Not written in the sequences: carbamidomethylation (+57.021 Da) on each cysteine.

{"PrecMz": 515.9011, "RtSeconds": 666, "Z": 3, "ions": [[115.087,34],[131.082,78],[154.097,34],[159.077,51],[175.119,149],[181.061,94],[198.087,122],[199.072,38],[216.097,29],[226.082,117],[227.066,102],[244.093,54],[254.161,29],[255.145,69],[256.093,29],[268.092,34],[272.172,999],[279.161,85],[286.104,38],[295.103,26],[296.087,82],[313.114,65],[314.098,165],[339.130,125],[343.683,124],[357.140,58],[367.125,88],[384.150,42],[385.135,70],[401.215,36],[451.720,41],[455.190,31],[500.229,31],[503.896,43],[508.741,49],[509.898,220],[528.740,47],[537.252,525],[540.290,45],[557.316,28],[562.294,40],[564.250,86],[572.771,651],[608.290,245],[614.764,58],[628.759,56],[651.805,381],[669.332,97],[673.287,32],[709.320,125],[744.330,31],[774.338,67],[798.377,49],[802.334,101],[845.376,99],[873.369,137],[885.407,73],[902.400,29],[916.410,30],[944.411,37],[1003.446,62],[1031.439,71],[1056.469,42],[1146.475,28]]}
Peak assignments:
- y1 +R, 175.119
- y2 +P, 272.172
- y3 +E, 401.215
- y4 +R, 557.316
- y4(2+), 279.161
- y5(2+) +E, 343.683
- y7(2+) +SE, 451.720
- y8(2+) +N, 508.741
- y9(2+) +G, 537.252
- y10(2+) +A, 572.771
- y11(2+) +A, 608.290
- y12(2+) +S, 651.805
- y13(2+) +D, 709.320
- b2 +QD, 244.093
- y2-H2O, 254.161
- y2-NH3, 255.145
- y4-NH3, 540.290
- y5-NH3, 669.332
- y6-NH3, 798.377
- y7-NH3, 885.407
- y8-NH3(2+), 500.229
- y9-NH3, 1056.469
- y9-NH3(2+), 528.740
- b2-H2O, 226.082
- b2-NH3, 227.066
- b3-H2O, 313.114
- b3-NH3, 314.098
- b4-H2O, 384.150
- b4-NH3, 385.135
- b5-H2O, 455.190
- b12-H2O(2+), 628.759
- a2, 216.097
- precursor-H2O(3+), 509.898
- int. SA-CO, 131.082
- int. SA, 159.077
Candidate: QDSAAGNSEEREPR 0.99
Modified residues: none
Molecular formula: C59H96N22O27
Precursor error: -0.0 ppm
Order not shown by the fragments: S8-E9

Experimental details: The sample: run type: standard. The peptide ions were fragmented by HCD. No biological sample was used; the peptides were synthesised.